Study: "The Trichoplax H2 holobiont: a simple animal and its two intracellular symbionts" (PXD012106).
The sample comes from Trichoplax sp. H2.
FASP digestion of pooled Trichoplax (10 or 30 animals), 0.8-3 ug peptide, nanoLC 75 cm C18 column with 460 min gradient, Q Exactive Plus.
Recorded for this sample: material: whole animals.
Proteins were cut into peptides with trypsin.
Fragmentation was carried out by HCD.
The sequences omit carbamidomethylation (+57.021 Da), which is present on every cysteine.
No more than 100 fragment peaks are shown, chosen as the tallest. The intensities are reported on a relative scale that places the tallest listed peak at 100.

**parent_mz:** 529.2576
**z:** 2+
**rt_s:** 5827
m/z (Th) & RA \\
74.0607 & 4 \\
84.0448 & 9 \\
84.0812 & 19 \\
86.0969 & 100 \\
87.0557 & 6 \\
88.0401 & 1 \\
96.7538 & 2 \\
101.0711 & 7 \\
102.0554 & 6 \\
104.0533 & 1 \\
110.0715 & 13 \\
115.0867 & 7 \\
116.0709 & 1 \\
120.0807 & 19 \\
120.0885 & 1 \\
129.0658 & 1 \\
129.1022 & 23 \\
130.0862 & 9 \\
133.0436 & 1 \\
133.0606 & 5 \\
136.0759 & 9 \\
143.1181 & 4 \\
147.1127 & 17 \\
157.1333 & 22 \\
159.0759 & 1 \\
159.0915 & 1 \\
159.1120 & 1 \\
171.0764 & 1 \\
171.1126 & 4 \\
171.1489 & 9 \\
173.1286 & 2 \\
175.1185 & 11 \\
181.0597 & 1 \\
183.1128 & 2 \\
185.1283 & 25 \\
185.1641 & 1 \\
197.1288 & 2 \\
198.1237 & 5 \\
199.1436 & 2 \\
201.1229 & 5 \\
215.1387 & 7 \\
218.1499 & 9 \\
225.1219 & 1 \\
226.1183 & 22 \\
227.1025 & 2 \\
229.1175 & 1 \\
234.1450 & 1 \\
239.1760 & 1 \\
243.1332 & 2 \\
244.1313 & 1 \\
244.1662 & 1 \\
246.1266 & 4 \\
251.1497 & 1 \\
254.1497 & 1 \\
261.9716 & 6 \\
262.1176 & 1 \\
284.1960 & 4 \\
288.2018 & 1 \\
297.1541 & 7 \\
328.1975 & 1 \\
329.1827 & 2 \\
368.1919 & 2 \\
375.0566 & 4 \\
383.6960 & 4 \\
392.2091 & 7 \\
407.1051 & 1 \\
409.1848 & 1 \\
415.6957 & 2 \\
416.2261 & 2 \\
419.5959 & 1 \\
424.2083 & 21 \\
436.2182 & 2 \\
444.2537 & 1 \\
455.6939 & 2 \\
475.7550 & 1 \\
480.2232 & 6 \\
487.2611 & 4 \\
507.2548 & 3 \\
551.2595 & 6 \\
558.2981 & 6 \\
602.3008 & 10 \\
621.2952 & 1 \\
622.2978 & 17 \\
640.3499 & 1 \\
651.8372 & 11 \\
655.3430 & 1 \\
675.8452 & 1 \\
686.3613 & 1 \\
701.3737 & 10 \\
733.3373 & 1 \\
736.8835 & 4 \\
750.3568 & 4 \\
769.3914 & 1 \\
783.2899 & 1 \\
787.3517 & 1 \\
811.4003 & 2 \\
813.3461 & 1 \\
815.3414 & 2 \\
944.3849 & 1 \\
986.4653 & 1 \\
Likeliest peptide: [Gln->pyro-Glu]-QVPQAAASM[Oxidation]R (good)
Modifications: cyclisation to pyroglutamate on the N-terminus and oxidation on M9
Theoretical neutral mass: 1056.5022 Da
Precursor mass error: -1.5 ppm
Matched intensity: 19%
Bonds covered: 7 of 9
Source protein: D-3-phosphoglycerate dehydrogenase (TRIADDRAFT_37449, B3RTC6)
Protein positions: 118-127
Order taken from the database: Q1-V2, S8-M9
Matched peaks:
84.0448,a1
101.0711,imm. Q
104.0533,imm. M
175.1185,y1
183.1128,a2
392.2091,y8-CH4SO 2+
409.1848,y3
415.6957,y8-NH3 2+
416.2261,y4-CH4SO
424.2083,y8 2+
436.2182,b4
480.2232,y4
487.2611,y5-CH4SO
507.2548,b5
551.2595,y5
558.2981,y6-CH4SO
622.2978,y6
686.3613,y7-CH4SO
750.3568,y7